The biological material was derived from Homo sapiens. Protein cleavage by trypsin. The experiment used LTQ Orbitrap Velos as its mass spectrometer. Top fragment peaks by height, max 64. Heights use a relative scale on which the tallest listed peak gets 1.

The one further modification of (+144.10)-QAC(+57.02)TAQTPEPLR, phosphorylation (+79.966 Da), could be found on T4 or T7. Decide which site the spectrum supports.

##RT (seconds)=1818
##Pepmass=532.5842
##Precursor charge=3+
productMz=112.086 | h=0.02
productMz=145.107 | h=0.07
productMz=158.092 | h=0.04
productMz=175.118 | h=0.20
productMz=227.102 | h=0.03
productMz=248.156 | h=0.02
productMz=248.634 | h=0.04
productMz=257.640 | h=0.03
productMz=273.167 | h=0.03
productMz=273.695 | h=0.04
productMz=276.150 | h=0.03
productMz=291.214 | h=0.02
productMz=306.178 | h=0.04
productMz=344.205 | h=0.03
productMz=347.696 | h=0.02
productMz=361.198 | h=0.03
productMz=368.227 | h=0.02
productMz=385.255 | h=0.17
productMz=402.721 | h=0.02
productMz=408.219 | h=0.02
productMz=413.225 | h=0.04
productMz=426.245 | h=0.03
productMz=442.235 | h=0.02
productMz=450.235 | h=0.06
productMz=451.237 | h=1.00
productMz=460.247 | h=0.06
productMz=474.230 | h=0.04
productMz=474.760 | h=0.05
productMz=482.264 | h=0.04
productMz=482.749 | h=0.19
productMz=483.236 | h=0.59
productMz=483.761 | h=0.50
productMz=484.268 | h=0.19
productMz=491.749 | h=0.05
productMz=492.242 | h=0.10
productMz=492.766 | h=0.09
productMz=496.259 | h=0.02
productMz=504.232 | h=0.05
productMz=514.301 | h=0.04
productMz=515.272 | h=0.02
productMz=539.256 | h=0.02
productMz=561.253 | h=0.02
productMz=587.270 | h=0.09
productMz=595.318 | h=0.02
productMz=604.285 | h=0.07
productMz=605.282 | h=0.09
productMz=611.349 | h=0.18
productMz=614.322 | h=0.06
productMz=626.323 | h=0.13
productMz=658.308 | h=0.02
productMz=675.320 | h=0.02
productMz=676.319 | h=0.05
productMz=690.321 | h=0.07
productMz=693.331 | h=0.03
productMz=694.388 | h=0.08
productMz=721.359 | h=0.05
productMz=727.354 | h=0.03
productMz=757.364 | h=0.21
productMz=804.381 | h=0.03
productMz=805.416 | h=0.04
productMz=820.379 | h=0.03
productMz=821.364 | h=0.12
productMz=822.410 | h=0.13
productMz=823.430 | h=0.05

The modification is assigned to T7: (+144.10)-QAC(+57.02)TAQT(+79.97)PEPLR. Modification at T7 explains b4 at 605.282, b5 at 676.319 and b6 at 804.381; modification at T4 does not.

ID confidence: 99%
Interpreted peaks: imm R-NH3 112.086, cleaved tag 145.107, y1-NH3 158.092, y1 175.118, b1 273.167, y5(2+) 306.178, b2 344.205, y6-H3PO4(2+) 347.696, y3-NH3 368.227, y3 385.255, b3 504.232, y4 514.301, b4-H2O 587.270, b4 605.282, y5 611.349, b5-H2O 658.308, b5 676.319, y6-H3PO4 694.388, b6 804.381